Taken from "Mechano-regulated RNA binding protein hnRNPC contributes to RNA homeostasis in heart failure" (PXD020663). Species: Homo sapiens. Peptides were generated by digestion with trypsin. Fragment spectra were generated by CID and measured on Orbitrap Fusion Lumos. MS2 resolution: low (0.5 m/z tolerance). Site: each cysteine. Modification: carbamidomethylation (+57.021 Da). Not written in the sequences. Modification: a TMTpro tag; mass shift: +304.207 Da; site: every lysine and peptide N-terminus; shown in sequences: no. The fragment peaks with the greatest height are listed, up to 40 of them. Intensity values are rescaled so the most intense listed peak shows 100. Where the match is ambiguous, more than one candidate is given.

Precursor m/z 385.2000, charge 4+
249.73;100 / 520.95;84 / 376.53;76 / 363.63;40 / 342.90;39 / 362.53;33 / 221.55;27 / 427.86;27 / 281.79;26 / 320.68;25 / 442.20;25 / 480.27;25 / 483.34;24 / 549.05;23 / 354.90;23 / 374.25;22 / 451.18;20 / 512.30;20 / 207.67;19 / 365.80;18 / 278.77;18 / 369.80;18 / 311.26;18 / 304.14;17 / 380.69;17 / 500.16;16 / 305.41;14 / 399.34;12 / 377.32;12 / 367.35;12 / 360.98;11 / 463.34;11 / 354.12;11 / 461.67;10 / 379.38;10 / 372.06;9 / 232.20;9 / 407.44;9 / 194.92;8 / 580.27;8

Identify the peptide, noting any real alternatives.
HNQLQDGHER (confidence 98%)

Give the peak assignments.
249.73 y4^2, 278.77 b2^2, 304.14 y2, 342.90 b3^2, 399.34 b4^2, 427.86 y7^2, 442.20 b1, 463.34 b5^2, 480.27 y4-H2O, 520.95 b6^2

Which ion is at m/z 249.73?
The signal at m/z 249.73 is annotated y4^2: the last 4 residues (GHER), charge 2+.

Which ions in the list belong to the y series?
y2, y4 and y7.